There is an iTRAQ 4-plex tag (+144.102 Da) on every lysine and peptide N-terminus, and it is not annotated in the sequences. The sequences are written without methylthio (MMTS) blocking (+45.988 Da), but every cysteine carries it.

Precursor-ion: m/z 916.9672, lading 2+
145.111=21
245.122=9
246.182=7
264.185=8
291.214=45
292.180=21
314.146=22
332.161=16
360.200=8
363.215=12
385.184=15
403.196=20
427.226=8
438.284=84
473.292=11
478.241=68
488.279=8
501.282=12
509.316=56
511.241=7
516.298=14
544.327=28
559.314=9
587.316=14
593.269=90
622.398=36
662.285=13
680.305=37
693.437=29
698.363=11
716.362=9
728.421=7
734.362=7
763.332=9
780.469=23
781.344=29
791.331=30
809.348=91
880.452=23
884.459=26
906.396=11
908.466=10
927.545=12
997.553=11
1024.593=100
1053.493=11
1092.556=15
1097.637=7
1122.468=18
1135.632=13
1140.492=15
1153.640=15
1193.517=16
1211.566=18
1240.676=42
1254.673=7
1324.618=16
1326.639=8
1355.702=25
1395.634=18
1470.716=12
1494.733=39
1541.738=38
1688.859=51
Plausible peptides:
1. FADDSEPFSALAFK [99%]
Elemental formula: C80[13C]6H125N17[15N]2O25
Theoretical neutral mass: 1831.9236 Da
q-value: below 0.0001
Protein match: Elongation factor G (fusA, B5ELX6)
Protein positions: 309-322
Observed mass: 1831.920 Da
Peak labels: 145.111 = tag ion; 264.185 = a1; 291.214 = y1; 292.180 = b1; 332.161 = int. PFS; 363.215 = b2; 403.196 = int. PFSA; 438.284 = y2; 478.241 = b3; 509.316 = y3; 587.316 = int. PFSALA; 593.269 = b4; 622.398 = y4; 662.285 = b5-H2O; 680.305 = b5; 693.437 = y5; 780.469 = y6; 781.344 = a6; 791.331 = b6-H2O; 809.348 = b6; 906.396 = b7; 908.466 = precursor-NH3²⁺; 927.545 = y7; 1024.593 = y8; 1122.468 = b9-H2O; 1135.632 = y9-H2O; 1140.492 = b9; 1153.640 = y9; 1193.517 = b10-H2O; 1240.676 = y10; 1324.618 = b11; 1355.702 = y11; 1395.634 = b12; 1470.716 = y12; 1541.738 = y13

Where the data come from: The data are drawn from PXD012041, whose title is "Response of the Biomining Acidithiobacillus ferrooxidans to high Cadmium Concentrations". The sample was prepared from Acidithiobacillus ferrooxidans ATCC 53993. Conditions of this sample: strain: ATCC 53993; material: cells; itraq mix: control (114), adapted to 100 mM CdSO4 (115), 60 min shock in 75 mM CdSO4 (116). Proteolysis was carried out with trypsin. The mass spectrometer was TripleTOF 5600.